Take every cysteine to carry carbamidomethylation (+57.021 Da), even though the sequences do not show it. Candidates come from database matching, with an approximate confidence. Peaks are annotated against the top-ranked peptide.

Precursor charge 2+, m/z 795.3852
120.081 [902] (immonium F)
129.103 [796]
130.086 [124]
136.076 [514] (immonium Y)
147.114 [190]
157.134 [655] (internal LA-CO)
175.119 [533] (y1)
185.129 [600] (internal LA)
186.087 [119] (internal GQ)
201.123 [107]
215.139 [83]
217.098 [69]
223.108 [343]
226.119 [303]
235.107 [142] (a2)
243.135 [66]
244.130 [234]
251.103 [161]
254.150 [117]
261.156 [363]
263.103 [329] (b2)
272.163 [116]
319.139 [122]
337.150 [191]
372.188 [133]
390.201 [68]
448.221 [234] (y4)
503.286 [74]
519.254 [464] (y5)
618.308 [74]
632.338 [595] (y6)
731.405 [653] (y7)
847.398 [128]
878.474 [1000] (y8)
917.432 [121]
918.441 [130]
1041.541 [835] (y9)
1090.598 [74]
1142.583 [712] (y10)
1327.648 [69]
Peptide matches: {"FDGQTYFVLAGSER": 0.99}
Mods: none; Elemental formula: C72H104N18O23; Monoisotopic mass: 1588.7522 Da; Precursor mass error: +2.3 ppm; Explained intensity: 66%; Bond coverage: 9 of 13; Taxon: Leishmania mexicana; Order not fixed by the main ion series: F1-D2, G3-Q4, G11-E13

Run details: Sample: Leishmania mexicana MHOM/GT/2001/U1103. Sample conditions: run type: fraction series; time: promastigote stage; material: deflagellated cell bodies; extract: detergent-soluble (1% octylglucoside supernatant); fraction: gel slice 3. Protease: trypsin. The data come from Q Exactive.